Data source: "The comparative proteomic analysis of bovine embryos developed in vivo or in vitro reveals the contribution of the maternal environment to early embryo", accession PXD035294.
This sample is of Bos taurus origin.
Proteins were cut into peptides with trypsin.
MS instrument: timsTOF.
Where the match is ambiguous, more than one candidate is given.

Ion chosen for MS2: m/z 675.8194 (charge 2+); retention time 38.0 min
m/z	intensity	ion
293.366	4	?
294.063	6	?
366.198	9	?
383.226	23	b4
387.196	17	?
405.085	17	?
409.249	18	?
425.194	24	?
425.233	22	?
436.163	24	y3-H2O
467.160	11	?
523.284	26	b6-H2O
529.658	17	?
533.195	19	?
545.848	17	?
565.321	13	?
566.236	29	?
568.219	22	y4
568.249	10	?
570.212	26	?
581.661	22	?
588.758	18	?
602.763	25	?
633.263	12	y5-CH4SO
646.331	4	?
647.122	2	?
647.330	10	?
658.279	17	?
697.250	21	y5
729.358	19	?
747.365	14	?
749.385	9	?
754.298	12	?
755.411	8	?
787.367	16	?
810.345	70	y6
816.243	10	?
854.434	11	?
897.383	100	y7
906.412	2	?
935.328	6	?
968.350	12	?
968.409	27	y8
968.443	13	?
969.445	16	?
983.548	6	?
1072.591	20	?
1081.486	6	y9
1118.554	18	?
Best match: APTLASLENC(+57.02)M(+15.99)K [fairly high]
Error: -5.7 ppm
Matched intensity: 38%
Bond coverage: 6 of 11
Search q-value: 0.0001
From protein: Translocation protein SEC63 homolog (SEC63, A0AAA9TG38)
Location: 439-450
Observed mass: 1349.624 Da